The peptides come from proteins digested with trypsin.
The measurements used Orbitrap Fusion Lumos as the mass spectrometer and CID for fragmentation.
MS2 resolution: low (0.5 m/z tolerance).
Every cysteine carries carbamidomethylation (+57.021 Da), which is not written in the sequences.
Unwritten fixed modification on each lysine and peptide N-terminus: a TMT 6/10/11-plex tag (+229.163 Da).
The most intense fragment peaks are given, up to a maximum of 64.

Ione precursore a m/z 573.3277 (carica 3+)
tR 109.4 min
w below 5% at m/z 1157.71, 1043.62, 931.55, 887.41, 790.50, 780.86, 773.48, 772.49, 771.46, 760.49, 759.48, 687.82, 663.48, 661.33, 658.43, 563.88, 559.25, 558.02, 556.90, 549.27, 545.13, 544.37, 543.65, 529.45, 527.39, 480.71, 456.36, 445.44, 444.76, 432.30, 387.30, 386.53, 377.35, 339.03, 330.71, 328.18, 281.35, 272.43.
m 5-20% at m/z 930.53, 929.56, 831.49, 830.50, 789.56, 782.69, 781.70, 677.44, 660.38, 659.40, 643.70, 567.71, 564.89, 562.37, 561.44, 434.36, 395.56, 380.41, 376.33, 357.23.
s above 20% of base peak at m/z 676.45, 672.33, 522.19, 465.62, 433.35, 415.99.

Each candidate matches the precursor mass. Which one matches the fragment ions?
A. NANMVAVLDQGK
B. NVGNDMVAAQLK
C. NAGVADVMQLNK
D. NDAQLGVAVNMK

Choice A (NANMVAVLDQGK).

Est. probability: 0.99
Annotation: 376.33 -> y1 | 433.35 -> y2 | 561.44 -> y3 | 676.45 -> y4 | 789.56 -> y5 | 395.56 -> y5^2 | 444.76 -> y6^2 | 759.48 -> b5 | 830.50 -> b6 | 415.99 -> b6^2 | 929.56 -> b7 | 465.62 -> b7^2 | 522.19 -> b8^2 | 1157.71 -> b9 | 672.33 -> b11^2 | 544.37 -> y3-NH3 | 658.43 -> y4-H2O | 659.40 -> y4-NH3 | 771.46 -> y5-H2O | 772.49 -> y5-NH3 | 567.71 -> precursor-H2O^3 | 377.35 -> y1 13C | 434.36 -> y2 13C | 773.48 -> y5-NH3 13C